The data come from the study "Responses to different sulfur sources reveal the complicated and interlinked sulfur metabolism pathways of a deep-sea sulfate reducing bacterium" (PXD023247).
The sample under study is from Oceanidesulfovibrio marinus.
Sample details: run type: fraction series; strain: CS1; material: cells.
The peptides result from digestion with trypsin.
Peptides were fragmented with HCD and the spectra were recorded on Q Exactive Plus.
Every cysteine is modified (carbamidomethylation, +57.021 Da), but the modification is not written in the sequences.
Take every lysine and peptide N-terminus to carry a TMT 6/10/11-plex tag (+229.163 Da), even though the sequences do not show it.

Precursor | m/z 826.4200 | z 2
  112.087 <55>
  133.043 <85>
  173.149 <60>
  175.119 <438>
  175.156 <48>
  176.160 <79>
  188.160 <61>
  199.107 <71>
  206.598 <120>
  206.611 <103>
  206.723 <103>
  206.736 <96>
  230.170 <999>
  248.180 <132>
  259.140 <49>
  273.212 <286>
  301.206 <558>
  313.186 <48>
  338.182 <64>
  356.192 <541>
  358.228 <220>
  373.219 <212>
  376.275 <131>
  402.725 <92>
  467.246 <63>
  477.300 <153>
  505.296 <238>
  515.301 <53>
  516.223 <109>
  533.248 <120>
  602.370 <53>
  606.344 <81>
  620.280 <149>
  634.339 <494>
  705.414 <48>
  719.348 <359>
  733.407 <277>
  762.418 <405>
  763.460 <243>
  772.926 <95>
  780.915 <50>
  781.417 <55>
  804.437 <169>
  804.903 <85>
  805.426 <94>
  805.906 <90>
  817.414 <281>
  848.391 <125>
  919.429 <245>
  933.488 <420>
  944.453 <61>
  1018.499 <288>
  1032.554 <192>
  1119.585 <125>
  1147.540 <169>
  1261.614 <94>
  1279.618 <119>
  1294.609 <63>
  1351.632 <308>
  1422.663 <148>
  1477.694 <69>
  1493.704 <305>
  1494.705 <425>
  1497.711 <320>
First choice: AGFEVAEVSCPTR (prob. 99%)
Chemical formula: C68[13C]4H115N18[15N]O23S
Backbone bonds with an ion: 11 of 12
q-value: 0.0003
Neutral mass: 1650.825 Da
Assignments:
  112.087 <55> "immonium R-NH3"
  133.043 <85> "immonium C(cam)"
  173.149 <60> "?"
  175.119 <438> "y1"
  175.156 <48> "?"
  176.160 <79> "?"
  188.160 <61> "?"
  199.107 <71> "internal PT"
  206.598 <120> "?"
  206.611 <103> "?"
  206.723 <103> "?"
  206.736 <96> "?"
  230.170 <999> "intact tag"
  248.180 <132> "?"
  259.140 <49> "y2-NH3"
  273.212 <286> "a1"
  301.206 <558> "b1"
  313.186 <48> "?"
  338.182 <64> "?"
  356.192 <541> "y3-NH3"
  358.228 <220> "b2"
  373.219 <212> "y3"
  376.275 <131> "?"
  402.725 <92> "?"
  467.246 <63> "?"
  477.300 <153> "a3"
  505.296 <238> "b3"
  515.301 <53> "?"
  516.223 <109> "y4-NH3"
  533.248 <120> "y4"
  602.370 <53> "?"
  606.344 <81> "a4"
  620.280 <149> "y5"
  634.339 <494> "b4"
  705.414 <48> "a5"
  719.348 <359> "y6"
  733.407 <277> "b5"
  762.418 <405> "?"
  763.460 <243> "?"
  772.926 <95> "?"
  780.915 <50> "?"
  781.417 <55> "?"
  804.437 <169> "b6"
  804.903 <85> "?"
  805.426 <94> "?"
  805.906 <90> "?"
  817.414 <281> "prec-H2O(2+)"
  848.391 <125> "y7"
  919.429 <245> "y8"
  933.488 <420> "b7"
  944.453 <61> "?"
  1018.499 <288> "y9"
  1032.554 <192> "b8"
  1119.585 <125> "b9"
  1147.540 <169> "y10"
  1261.614 <94> "b10-H2O"
  1279.618 <119> "b10"
  1294.609 <63> "y11"
  1351.632 <308> "y12"
  1422.663 <148> "?"
  1477.694 <69> "?"
  1493.704 <305> "?"
  1494.705 <425> "?"
  1497.711 <320> "?"